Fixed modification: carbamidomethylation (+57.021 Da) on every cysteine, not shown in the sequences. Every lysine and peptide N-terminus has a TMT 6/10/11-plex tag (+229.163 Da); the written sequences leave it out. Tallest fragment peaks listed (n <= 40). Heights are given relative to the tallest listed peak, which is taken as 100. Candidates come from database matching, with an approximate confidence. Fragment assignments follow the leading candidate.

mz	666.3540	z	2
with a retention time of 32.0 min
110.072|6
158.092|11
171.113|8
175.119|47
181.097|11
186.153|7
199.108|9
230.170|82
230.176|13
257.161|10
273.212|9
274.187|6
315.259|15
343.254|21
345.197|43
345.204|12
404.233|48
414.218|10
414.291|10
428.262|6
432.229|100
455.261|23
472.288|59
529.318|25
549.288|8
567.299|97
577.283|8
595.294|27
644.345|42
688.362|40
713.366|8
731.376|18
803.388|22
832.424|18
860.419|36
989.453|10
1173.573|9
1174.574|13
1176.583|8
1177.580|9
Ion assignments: y1 175.119, y2 274.187, y4 472.288, y6 688.362, y7 803.388, y9 989.453, b1 343.254, b2 414.291, b3 529.318, b4 644.345, b5 731.376, b6 860.419, y1-NH3 158.092, y2-NH3 257.161, y4-NH3 455.261, b5-H2O 713.366, a1 315.259, a6 832.424, PT-CO internal 171.113, PT-H2O internal 181.097, PT internal 199.108, tag ion 230.170
Best hit: LADDSEPTVR - near certain
Calculated mass: 1330.6931 Da
Share of listed intensity explained: 55%
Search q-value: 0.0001

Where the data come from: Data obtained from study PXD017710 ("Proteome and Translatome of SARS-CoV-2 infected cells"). The sample material stems from Homo sapiens. Sample conditions: run type: fraction series; material: cells; fraction: 1. The protein sample was treated with trypsin for digestion. Instrument: Q Exactive HF, HCD.